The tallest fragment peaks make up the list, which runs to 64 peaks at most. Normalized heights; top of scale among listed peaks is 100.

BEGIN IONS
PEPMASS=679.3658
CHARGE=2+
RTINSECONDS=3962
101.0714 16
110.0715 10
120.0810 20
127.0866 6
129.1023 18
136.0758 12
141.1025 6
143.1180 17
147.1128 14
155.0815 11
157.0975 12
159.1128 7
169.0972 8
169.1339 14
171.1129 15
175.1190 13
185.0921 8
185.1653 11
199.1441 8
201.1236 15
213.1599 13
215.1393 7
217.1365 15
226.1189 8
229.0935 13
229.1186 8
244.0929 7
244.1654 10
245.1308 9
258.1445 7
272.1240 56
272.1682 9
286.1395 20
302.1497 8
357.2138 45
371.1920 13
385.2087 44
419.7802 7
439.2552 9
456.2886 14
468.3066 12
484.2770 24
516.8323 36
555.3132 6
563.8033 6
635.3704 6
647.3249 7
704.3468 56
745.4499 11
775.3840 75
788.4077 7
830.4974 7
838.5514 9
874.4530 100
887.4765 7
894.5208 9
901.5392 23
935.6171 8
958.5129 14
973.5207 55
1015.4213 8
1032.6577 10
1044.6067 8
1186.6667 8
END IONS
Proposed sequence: VGDIVVAGTQWGR (confidence 0.99)
Monoisotopic mass: 1356.7150 Da; Error: +1.5 ppm; Bonds covered: 8 of 12; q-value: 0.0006; Measured neutral mass: 1356.717 Da; Cleavage: one end was not made by the enzyme
Peak assignments: y1+ at 175.1190, y5+ at 647.3249, y6+ at 704.3468, y7+ at 775.3840, y8+ at 874.4530, y9+ at 973.5207, b2+ at 157.0975, b3+ at 272.1240, b4+ at 385.2087, b5+ at 484.2770, a2+ at 129.1023, a4+ at 357.2138, VA-CO internal at 143.1180, VA internal at 171.1129, IV-CO internal at 185.1653, VV internal at 199.1441, DI-CO internal at 201.1236, IV internal at 213.1599, DI internal at 229.1186, GDI internal at 286.1395, Q immonium at 101.0714

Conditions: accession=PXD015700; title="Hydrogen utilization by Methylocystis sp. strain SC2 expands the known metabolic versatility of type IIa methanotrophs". This one is from Methylocystis hydrogenophila. Recorded for this sample: strain: SC2; material: cells. For digestion, trypsin was used. The experiment used Q Exactive as its mass spectrometer.